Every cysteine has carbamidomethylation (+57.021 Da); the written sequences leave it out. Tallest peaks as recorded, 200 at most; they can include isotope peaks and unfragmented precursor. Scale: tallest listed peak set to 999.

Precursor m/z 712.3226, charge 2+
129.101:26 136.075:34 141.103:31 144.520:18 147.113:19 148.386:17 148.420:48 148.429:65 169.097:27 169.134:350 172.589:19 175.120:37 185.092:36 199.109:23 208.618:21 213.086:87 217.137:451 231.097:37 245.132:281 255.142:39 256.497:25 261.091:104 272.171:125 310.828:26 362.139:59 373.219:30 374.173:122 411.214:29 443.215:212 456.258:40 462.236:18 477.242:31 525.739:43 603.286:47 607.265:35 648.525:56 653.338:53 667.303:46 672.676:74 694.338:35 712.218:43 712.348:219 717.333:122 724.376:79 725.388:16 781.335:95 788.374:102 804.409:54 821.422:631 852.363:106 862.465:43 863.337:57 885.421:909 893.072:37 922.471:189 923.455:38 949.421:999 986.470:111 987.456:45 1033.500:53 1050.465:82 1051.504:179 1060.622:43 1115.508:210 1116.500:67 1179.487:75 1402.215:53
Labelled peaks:
175.120  y(1)
272.171  y(2)
373.219  y(3)
781.335  y(6)
852.363  y(7)
949.421  y(8)
1050.465  y(9)
525.739  y(9)^2
245.132  b(2)
374.173  b(3)
255.142  y(2)-NH3
456.258  y(4)-CH4SO
717.333  y(6)-CH4SO
788.374  y(7)-CH4SO
885.421  y(8)-CH4SO
986.470  y(9)-CH4SO
1115.508  y(10)-CH4SO
217.137  a(2)
362.139  internal-MET
Sequences that fit:
1) LMETPANM(+15.99)M(+15.99)TPR (prob. 99%)
Chemical formula: C57H98N16O20S3; Monoisotopic mass: 1422.6305 Da; Precursor error: +0.1 ppm; Share of listed intensity explained: 53%; Bonds covered: 8 of 11; Source protein: Cytosol aminopeptidase (g.23115, A0A1B6EK62); Position in protein: 227-238; Neutral mass: 1422.631 Da; Residues the ladder does not order: L1-M2, N7-M9

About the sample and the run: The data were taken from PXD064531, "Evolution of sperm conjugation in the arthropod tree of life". Sample details: organism: Cuerna striata; material: spermatostyles (pooled from several males); extract: SDS-PAGE gel slice, in-gel tryptic digest; fraction: gel slice 3. Proteins were proteolysed with trypsin. These spectra were measured on Orbitrap Fusion Lumos.